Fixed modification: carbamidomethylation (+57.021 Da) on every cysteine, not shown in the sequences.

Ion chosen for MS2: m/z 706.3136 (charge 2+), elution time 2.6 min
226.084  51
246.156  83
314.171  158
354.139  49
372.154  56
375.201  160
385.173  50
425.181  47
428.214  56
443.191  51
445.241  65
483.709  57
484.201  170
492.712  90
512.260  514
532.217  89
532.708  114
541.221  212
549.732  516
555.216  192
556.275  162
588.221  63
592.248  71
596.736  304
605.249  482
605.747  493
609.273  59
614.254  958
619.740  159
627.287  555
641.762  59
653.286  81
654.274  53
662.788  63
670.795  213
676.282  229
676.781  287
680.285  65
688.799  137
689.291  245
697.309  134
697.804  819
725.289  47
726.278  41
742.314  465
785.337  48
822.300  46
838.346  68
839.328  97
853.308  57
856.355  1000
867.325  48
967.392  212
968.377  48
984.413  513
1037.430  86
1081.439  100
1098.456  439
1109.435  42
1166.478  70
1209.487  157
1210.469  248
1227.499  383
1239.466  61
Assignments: 246.156 = y2 +AR, 375.201 = y3 +E, 512.260 = y4 +H, 627.287 = y5 +D, 742.314 = y6 +D, 856.355 = y7 +N, 984.413 = y8 +Q, 492.712 = y8++, 1098.456 = y9 +N, 549.732 = y9++, 1227.499 = y10 +E, 614.254 = y10++, 670.795 = y11++ +I, 314.171 = b3 +AIE, 428.214 = b4 +N, 556.275 = b5 +Q, 785.337 = b7 +ND, 1037.430 = b9 +DH, 1166.478 = b10 +E, 609.273 = y5-H2O, 725.289 = y6-NH3, 838.346 = y7-H2O, 839.328 = y7-NH3, 967.392 = y8-NH3, 483.709 = y8-H2O++, 484.201 = y8-NH3++, 1081.439 = y9-NH3, 541.221 = y9-NH3++, 1209.487 = y10-H2O, 1210.469 = y10-NH3, 605.249 = y10-H2O++, 605.747 = y10-NH3++, 653.286 = b6-NH3, 697.309 = precursor-H2O++, 697.804 = precursor-NH3++, 354.139 = ENQ-H2O internal, 372.154 = ENQ internal
Leading candidate: AIENQNDDHEAR (near certain)
Modifications: none
Theoretical neutral mass: 1410.6124 Da
Precursor mass error: +0.2 ppm
Matched intensity: 79%
Bond coverage: 10 of 11
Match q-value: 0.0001
Residues whose order the peaks leave open: A11-R12

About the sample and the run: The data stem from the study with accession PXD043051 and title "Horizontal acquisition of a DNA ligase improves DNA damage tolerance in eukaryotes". The sample under study is from Adineta vaga. Proteins were cut into peptides with trypsin. These spectra were measured on timsTOF Pro.